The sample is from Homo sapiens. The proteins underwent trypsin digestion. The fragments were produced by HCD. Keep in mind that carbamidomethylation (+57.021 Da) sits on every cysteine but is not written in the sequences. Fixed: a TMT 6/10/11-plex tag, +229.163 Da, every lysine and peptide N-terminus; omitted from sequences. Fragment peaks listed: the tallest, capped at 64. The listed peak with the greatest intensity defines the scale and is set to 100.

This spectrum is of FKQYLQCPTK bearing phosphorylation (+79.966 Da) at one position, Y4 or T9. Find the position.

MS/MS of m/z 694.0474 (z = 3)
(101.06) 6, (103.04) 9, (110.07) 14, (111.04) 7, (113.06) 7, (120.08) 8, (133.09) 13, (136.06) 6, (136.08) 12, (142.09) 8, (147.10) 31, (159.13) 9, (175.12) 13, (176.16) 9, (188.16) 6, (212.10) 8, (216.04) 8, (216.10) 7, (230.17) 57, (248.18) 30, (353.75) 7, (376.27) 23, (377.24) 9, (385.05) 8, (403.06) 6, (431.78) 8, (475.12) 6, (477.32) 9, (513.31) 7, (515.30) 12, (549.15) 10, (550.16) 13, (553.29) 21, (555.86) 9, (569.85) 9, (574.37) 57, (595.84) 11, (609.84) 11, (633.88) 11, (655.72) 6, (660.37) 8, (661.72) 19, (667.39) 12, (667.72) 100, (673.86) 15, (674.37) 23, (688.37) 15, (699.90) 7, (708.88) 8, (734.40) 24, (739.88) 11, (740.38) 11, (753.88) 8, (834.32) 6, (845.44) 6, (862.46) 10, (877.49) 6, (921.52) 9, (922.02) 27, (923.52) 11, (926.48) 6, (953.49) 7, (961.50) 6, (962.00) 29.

Site assignment: Y4 (FKQY(ph)LQCPTK). Take b4^2+ at 553.29, y3 at 574.37 and y4 at 734.40: this evidence fits Y4 and not T9.

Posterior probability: 99%
Fragment matches: Imm-F = 120.08 | Imm-Y = 136.08 | Imm-Y(ph) = 216.04 | tag ion = 230.17 | y1 = 376.27 | b1 = 377.24 | b3^2+ = 431.78 | y2 = 477.32 | b4^2+ = 553.29 | y3 = 574.37 | b5^2+ = 609.84 | b6^2+ = 673.86 | b6^2+ isotope = 674.37 | precursor-NH3^3+ = 688.37 | y4 = 734.40 | b7^2+ = 753.88 | y5-NH3 = 845.44 | y5 = 862.46